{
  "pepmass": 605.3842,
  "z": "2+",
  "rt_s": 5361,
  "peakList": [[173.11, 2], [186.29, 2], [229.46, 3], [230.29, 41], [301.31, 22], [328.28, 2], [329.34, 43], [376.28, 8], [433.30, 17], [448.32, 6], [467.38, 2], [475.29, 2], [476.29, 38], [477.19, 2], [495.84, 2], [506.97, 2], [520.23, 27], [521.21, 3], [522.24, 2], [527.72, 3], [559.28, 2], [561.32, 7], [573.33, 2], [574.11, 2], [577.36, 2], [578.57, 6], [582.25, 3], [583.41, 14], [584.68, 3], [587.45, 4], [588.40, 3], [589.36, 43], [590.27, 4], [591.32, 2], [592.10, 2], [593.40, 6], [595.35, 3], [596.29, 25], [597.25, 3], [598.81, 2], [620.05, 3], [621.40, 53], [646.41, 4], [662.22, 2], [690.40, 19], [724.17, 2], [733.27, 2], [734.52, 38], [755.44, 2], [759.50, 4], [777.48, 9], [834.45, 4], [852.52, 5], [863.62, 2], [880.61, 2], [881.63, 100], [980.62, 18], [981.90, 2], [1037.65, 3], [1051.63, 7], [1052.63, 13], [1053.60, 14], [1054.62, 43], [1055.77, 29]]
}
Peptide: (+229.16)-VFLTSGK(+229.16) (99%)
PTMs: a TMT 6/10/11-plex tag on the N-terminus and a TMT 6/10/11-plex tag on K7 | Theoretical neutral mass: 1208.7535 Da | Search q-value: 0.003 | Protein: Aminoacyl tRNA synthase complex-interacting multifunctional protein 1 (PAPYR_3929, A0ABQ8UN33) | Protein positions: 129-135 | Taxon: Paratrimastix pyriformis | Measured neutral mass: 1208.754 Da | Cleavage: one end was not made by the enzyme | Residues the ladder does not order: none
Peak annotations:
ion	m/z
y6	881.63
y4	621.40
b1	329.34
b3	589.36
y5	734.52
b2	476.29
y3	520.23
precursor-H2O^2+	596.29
a1	301.31
b4	690.40
y2	433.30
b5	777.48
y1	376.28
a3	561.32
a2	448.32
b3 13C	590.27
b6	834.45
b5-H2O	759.50
y3 13C	521.21
b2 13C	477.19

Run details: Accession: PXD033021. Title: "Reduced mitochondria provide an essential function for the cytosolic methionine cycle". The sample material stems from Paratrimastix pyriformis. Sample conditions: material: cells; tmt channels: differential centrifugation subcellular fractions (LOPIT). Digestion was done with trypsin. Measured on Orbitrap Fusion (CID). Fragment m/z values are accurate only to about 0.5.